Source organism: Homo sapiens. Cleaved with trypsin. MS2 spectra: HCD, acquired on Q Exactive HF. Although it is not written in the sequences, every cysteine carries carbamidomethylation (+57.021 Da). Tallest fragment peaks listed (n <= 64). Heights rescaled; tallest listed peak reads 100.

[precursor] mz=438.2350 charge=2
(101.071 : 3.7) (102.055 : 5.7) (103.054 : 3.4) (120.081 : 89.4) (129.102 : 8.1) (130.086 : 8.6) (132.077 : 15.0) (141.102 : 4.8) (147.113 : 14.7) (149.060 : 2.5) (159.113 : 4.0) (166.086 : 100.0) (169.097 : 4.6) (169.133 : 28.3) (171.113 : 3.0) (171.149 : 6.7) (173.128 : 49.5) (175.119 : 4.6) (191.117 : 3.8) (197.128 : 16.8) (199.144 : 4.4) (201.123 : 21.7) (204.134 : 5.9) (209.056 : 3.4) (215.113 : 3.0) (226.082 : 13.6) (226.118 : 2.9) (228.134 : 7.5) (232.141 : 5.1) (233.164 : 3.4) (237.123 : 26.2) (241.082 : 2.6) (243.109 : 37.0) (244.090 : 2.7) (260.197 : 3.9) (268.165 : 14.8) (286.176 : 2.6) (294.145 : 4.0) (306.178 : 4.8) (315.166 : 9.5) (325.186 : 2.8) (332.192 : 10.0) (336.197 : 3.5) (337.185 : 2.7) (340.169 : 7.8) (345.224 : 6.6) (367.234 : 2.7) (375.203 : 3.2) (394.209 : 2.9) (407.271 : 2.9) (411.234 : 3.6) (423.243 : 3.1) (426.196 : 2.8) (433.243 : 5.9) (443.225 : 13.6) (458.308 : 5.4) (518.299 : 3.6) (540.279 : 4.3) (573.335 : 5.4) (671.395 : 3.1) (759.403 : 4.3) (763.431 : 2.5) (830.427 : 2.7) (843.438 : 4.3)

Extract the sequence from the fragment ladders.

The precursor sits at m/z 438.2350 with charge 2+, so the neutral mass is 874.455 Da.

y series, read from the C-terminus, beginning at water plus a proton (19.018):
y1 166.086: +147.068 = F
y2 237.123: +71.037 = A
y4 433.243: +196.120 = possibly P + V
Mass difference, last y ion to MH+: 442.22 = a gap, not read here

We read the b series from the N-terminus, starting from a proton (1.007):
b2 201.123: +200.116 = possibly L/I + S, or T + V
b3 315.166: +114.043 = N
b4 443.225: +128.059 = Q
b5 540.279: +97.054 = P
Going from the last b ion to the whole peptide (MH+ minus water): 317.17 = a gap, not read here

Across the two ladders, b 540.279 to the complement of y 237.123: 99.07 = V

So far the sequence reads [200.116]NQPVAF, with masses in place of the unread parts.

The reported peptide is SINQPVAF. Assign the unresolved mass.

The gap of 200.116 is SI, calculated 200.116.
Whole peptide: calculated 874.455 Da, measured 874.455.

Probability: 0.99
Peaks accounted for: imm Q (101.071), imm F (120.081), y1 (166.086), internal-PV-CO (169.133), internal-VA (171.113), a2 (173.128), internal-PV (197.128), b2 (201.123), internal-NQ-CO (215.113), internal-QP (226.118), internal-IN (228.134), y2 (237.123), internal-NQ (243.109), internal-PVA (268.165), b3 (315.166), internal-QPV (325.186), b4-NH3 (426.196), y4 (433.243), b4 (443.225), b5 (540.279)